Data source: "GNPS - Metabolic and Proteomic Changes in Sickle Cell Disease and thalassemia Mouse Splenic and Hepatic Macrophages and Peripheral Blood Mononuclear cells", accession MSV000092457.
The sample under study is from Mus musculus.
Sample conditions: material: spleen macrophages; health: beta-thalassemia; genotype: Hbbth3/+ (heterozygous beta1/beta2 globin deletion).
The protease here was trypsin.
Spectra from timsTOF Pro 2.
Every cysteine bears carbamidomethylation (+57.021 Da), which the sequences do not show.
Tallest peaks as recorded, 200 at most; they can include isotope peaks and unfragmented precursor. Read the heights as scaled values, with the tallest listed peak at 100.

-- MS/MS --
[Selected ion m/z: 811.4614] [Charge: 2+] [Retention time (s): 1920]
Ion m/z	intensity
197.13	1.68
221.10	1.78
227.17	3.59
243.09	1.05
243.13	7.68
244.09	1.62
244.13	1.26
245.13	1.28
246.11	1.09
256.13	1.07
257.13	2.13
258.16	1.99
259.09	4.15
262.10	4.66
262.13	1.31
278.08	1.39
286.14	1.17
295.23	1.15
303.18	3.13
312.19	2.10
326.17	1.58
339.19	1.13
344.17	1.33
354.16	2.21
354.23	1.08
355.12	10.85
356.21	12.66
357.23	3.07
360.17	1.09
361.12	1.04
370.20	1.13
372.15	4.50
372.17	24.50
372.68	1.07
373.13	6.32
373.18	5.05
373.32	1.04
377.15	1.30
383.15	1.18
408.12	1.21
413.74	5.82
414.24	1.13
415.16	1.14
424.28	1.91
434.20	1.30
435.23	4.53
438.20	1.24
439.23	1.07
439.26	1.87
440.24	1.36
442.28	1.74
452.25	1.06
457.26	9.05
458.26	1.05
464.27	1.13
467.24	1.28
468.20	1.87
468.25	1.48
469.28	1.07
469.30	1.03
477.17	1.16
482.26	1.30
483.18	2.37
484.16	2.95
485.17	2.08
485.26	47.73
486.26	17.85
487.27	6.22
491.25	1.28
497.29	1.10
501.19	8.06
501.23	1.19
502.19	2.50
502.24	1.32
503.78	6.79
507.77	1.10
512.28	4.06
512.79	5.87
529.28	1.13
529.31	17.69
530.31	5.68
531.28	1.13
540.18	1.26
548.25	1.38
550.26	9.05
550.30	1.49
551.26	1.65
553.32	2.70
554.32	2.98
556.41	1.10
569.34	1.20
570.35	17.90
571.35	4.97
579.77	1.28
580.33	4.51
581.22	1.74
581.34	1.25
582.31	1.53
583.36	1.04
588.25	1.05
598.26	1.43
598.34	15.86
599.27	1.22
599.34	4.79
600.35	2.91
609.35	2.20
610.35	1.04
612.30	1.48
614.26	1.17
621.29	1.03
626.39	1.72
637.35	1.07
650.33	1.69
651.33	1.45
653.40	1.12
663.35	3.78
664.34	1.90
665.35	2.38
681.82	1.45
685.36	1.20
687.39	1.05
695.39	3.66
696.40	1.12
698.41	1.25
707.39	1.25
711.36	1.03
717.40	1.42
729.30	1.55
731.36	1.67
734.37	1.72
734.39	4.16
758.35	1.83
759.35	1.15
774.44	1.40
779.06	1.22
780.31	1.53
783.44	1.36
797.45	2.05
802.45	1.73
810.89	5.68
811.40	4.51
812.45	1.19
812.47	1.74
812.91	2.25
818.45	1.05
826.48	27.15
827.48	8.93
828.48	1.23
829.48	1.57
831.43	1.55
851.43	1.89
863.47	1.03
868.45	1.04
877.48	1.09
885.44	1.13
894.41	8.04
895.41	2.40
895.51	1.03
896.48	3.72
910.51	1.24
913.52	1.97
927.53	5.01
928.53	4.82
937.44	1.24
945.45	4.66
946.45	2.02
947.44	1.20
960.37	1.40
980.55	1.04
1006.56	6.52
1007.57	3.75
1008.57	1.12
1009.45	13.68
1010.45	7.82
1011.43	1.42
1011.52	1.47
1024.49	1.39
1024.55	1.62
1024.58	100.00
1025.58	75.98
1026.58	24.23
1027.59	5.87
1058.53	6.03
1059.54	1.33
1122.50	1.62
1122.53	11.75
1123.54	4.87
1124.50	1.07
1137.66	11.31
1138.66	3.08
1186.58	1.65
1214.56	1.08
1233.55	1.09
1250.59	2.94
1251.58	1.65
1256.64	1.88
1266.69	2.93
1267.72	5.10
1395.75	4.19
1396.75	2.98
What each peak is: 529.31 y5, 826.48 y8 +PTV, 413.74 y8^2+, 927.53 y9 +T, 464.27 y9^2+, 1024.58 y10 +P, 512.79 y10^2+, 1137.66 y11 +L, 569.34 y11^2+, 1266.69 y12 +E, 1395.75 y13 +E, 227.17 b2 +IL, 356.21 b3 +E, 485.26 b4 +E, 598.34 b5 +L, 695.39 b6 +P, 357.23 y3-H2O, 414.24 y4-H2O, 512.28 y5-NH3, 910.51 y9-NH3, 1006.56 y10-H2O, 503.78 y10-H2O^2+, 467.24 b4-H2O, 580.33 b5-H2O, 457.26 a4, 570.35 a5, 802.45 p-H2O^2+, 243.13 int(LE), 259.09 int(EE), 312.19 int(LPT), 354.16 int(LEE-H2O), 372.17 int(LEE), 452.25 int(PTVPG), 244.13 int(LE) isotope, 373.18 int(LEE) isotope, 458.26 a4 isotope, 486.26 b4 isotope, 487.27 b4 2nd isotope, 530.31 y5 isotope, 571.35 a5 isotope, 827.48 y8 isotope, 828.48 y8 2nd isotope, 1007.57 y10-H2O isotope, 1025.58 y10 isotope, 1026.58 y10 2nd isotope, 1027.59 y10 3rd isotope, 1138.66 y11 isotope, 1396.75 y13 isotope
Possible peptides:
- ILEELPTPTVPGSLR (99%)
Modified residues: none
Bond coverage: 7 of 14
From protein: CD177 antigen (Cd177, Q8R2S8)
Position in protein: 119-133
Measured neutral mass: 1620.908 Da
Residues whose order the peaks leave open: P8-V10, P11-R15